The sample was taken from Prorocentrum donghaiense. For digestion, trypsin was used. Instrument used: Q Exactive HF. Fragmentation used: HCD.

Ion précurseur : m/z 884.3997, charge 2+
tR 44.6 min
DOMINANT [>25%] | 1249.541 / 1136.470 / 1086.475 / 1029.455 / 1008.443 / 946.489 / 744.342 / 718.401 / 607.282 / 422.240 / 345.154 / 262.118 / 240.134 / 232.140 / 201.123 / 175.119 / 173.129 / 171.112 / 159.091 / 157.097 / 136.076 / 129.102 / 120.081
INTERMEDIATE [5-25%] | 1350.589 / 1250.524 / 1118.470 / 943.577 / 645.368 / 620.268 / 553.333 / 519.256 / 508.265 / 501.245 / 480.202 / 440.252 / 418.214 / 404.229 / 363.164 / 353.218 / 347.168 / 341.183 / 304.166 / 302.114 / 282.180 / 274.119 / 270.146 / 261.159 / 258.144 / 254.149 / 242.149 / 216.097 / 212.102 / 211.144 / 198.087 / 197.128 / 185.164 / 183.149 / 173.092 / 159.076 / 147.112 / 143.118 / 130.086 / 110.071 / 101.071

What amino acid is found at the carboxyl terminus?
Residue: arginine (R).

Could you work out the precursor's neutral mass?
Computed: 1766.785 Da. Method: (m/z − 1.00728) × 2.

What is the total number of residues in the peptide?
15 residues in total.

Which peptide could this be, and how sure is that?
(+43.01)-IFNTYGPGMHPYDGR
Estimated confidence: high

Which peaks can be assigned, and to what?
y1	175.119
y2	232.140
y3	347.168
y5	607.282
y6	744.342
y9	1029.455
y10	1086.475
y11	1249.541
y12	1350.589
b1	157.097
b2	304.166
b4	519.256
b4-H2O	501.245
a1	129.102
internal NT-H2O	198.087
internal GPG	212.102
internal NT	216.097
internal FN	262.118
internal FNT-H2O	345.154
internal FNT	363.164
imm. H	110.071
imm. F	120.081
imm. Y	136.076

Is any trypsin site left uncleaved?
No missed cleavages.

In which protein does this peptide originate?
UDP-glucuronate decarboxylase (PCOR1329_LOCUS77426, A0ABN9XNA1, Prorocentrum cordatum), residues 238 to 252; number of other genes with the same peptide: 1.